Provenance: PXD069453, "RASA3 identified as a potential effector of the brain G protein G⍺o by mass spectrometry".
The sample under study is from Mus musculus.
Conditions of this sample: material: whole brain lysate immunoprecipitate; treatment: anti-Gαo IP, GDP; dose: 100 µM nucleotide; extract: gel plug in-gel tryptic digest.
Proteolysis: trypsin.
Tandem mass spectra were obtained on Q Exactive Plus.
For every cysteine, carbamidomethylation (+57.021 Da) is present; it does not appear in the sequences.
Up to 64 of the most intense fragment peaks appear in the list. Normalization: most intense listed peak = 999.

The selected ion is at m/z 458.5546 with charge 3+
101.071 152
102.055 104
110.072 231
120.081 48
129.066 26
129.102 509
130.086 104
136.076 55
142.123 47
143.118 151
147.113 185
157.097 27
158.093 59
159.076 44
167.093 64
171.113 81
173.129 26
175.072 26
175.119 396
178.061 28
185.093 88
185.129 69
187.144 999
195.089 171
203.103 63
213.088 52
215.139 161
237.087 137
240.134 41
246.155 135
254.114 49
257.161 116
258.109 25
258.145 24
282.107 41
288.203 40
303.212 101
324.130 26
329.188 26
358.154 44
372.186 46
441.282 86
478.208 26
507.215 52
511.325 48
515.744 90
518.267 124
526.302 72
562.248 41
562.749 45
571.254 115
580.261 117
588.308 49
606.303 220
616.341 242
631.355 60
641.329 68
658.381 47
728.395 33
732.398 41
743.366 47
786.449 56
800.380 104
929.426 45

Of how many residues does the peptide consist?
Residues: 12.

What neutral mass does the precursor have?
(m/z − 1.00728) × 3 = 1372.642 Da.

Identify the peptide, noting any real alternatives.
TLETEGHGMDRK - 0.99

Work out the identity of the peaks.
102.055 immonium E | 110.072 immonium H | 129.102 y1-H2O | 130.086 y1-NH3 | 147.113 y1 | 187.144 a2 | 215.139 b2 | 303.212 y2 | 324.130 int. EGH | 372.186 y6 2+ | 515.744 y9 2+ | 571.254 y10-H2O 2+ | 580.261 y10 2+ | 606.303 y5 | 743.366 y6 | 800.380 y7 | 929.426 y8

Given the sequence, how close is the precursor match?
Theoretical m/z 458.5541; mass error +1.1 ppm.

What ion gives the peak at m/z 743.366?
m/z 743.366 is identified as y6, representing the last 6 residues (HGMDRK), charge 1+.